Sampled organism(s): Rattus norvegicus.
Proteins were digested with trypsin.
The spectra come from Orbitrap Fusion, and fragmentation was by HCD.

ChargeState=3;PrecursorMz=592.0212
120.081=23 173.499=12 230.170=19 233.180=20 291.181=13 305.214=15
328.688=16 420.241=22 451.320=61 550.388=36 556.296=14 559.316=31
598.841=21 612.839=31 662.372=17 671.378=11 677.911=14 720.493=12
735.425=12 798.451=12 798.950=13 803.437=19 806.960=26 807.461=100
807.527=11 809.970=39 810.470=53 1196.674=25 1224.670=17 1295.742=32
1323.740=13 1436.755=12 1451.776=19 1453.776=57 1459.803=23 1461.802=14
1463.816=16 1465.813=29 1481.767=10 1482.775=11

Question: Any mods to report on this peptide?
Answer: Yes. What should be reported: a TMTpro tag on the N-terminus and a TMTpro tag on K10.

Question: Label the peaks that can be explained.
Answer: {"y1+ +K(tmtpro)": 451.320, "y2+ +V": 550.388, "y4+ +GL": 720.493, "y5+ +S": 807.527, "y9++": 677.911, "b1+ +(tmtpro)-D": 420.241, "b7++": 556.296, "b8+ +L": 1224.670, "b8++": 612.839, "b9+ +V": 1323.740, "b9++": 662.372, "b2-NH3+": 559.316, "b3-NH3++": 328.688, "b4-NH3+": 803.437, "a8+": 1196.674, "a9+": 1295.742, "Imm-F": 120.081, "intact tag": 305.214}

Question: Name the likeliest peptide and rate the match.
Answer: (tmtpro)-DRPFFSGLVK(tmtpro)
Match confidence: 0.99

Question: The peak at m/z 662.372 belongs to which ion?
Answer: m/z 662.372 is due to b9++, that is, the first 9 residues (DRPFFSGLV), charge 2+.

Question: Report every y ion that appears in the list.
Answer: y1, y2, y4, y5 and y9.

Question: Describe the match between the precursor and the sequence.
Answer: With a calculated m/z of 592.0218, the error comes to -0.9 ppm.